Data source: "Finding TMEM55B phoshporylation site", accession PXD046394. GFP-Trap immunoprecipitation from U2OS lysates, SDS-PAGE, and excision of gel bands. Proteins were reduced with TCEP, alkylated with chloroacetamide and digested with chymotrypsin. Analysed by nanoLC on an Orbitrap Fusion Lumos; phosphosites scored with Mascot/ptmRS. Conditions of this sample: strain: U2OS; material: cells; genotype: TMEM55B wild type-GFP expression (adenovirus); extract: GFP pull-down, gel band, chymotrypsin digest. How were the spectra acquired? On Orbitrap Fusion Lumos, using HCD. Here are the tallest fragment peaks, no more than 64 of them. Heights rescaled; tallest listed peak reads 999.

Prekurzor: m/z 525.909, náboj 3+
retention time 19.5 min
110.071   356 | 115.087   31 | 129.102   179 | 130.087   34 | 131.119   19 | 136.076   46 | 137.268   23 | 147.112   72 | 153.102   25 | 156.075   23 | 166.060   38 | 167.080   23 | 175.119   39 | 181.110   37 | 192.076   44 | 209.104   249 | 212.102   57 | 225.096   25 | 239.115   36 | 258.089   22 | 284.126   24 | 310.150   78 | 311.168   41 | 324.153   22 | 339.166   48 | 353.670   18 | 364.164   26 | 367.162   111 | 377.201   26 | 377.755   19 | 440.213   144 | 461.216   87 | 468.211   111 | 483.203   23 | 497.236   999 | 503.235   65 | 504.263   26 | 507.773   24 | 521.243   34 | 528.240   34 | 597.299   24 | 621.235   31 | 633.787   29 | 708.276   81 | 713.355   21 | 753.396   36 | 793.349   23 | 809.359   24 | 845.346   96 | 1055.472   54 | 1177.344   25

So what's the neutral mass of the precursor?
Take the m/z, subtract 1.00728, multiply what remains by 3, and you get 1574.705 Da.

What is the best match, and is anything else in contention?
AHTPNPLHSC(cam)PC(cam)GK, probability 0.99

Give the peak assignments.
147.112 y(1), 364.164 y(3), 461.216 y(4), 708.276 y(6), 1055.472 y(9), 528.240 y(9)^2, 633.787 y(11)^2, 209.104 b(2), 310.150 b(3), 521.243 b(5), 129.102 y(1)-H2O, 130.087 y(1)-NH3, 503.235 b(5)-H2O, 181.110 a(2), 110.071 imm. H